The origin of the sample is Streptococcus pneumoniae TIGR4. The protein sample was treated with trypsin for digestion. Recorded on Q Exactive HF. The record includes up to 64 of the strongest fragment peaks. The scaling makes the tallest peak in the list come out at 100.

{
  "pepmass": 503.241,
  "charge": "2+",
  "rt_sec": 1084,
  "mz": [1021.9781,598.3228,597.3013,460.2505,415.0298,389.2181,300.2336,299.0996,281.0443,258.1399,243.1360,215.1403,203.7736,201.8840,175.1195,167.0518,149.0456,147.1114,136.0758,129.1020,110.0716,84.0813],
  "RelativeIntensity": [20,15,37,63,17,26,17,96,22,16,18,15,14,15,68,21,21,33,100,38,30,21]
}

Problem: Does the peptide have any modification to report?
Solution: No.

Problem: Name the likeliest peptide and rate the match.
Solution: GSYTHAVDR
Certainty: secure, 98%
Other candidates: none

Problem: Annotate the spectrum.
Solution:
110.0716	immonium H
136.0758	immonium Y
175.1195	y1
389.2181	y3
460.2505	y4
597.3013	y5

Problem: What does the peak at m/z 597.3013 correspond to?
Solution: The annotation at m/z 597.3013 is y5, which stands for the last 5 residues (HAVDR), charge 1+.

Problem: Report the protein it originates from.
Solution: DNA-entry nuclease (endA, P0A3S3), residues 150 to 158.

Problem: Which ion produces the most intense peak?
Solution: The peak at m/z 136.0758 comes from immonium Y, that is, the immonium ion of tyrosine.

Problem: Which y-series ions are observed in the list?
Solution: y1, y3, y4 and y5.